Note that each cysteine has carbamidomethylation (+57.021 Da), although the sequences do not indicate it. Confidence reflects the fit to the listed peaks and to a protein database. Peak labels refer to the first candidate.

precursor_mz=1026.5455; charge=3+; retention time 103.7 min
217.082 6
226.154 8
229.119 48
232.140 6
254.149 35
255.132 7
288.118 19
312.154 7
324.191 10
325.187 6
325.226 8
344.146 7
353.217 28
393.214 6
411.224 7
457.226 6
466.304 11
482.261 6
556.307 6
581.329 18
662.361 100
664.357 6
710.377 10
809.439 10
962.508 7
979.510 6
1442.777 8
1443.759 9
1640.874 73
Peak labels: 232.14 [y2 +GR] | 662.36 [y6] | 962.51 [y9 +GKD] | 1442.78 [y14] | 1640.87 [y16 +PT] | 229.12 [b2 +EV] | 664.36 [y13-18^2] | 324.19 [b3-18] | 411.22 [b4-18] | 217.08 [internal SE] | 254.15 [internal PGV] | 288.12 [internal SEA] | 325.19 [internal APGV] | 344.15 [internal DEV] | 353.22 [internal PGVV] | 457.23 [internal VLDE] | 466.30 [internal PGVVL] | 581.33 [internal PGVVLD]
First choice: EVLSEAPGVVLDEVPTPLQAAGKDPSFVGR [toss-up, 60%]

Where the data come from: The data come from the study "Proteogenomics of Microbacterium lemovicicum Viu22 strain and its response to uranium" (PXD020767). This one is from Microbacterium sp. LEw-1055. The sample: strain: Viu22. The proteins had been digested by trypsin. The data come from Q Exactive HF.